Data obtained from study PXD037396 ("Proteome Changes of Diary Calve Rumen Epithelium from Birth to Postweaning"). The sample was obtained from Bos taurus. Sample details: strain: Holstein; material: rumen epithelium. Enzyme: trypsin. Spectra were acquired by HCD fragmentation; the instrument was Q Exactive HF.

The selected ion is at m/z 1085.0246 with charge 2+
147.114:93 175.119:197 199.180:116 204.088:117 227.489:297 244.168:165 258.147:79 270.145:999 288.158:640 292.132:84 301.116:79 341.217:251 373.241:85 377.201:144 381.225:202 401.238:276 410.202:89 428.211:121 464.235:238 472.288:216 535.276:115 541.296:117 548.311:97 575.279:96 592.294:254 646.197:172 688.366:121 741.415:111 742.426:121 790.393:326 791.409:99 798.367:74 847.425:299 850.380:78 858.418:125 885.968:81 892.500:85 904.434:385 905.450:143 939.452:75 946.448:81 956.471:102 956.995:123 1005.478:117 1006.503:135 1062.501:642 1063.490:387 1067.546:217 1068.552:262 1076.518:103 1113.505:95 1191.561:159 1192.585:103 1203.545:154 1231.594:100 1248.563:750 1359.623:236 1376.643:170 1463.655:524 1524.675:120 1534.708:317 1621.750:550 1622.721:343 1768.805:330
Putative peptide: SSLIFSASQGEGTGGPTGASTEK
How sure: 99%
Monoisotopic mass: 2168.0233 Da; Error: +5.2 ppm; Share of listed intensity explained: 59%; Cleavages seen: 18 of 22; Measured neutral mass: 2168.035 Da; Order taken from the database: S1-L3, P16-T17, T21-E22
Ion assignments:
  147.114 y1
  258.147 y2-H2O
  270.145 b3-H2O
  288.158 b3
  377.201 y3
  401.238 b4
  464.235 y4
  535.276 y5
  548.311 b5
  592.294 y6
  688.366 b7-H2O
  790.393 y8
  847.425 y9
  904.434 y10
  1005.478 y11
  1062.501 y12
  1076.518 prec-NH3²⁺
  1191.561 y13
  1248.563 y14
  1359.623 y15-NH3
  1376.643 y15
  1463.655 y16
  1534.708 y17
  1621.750 y18
  1768.805 y19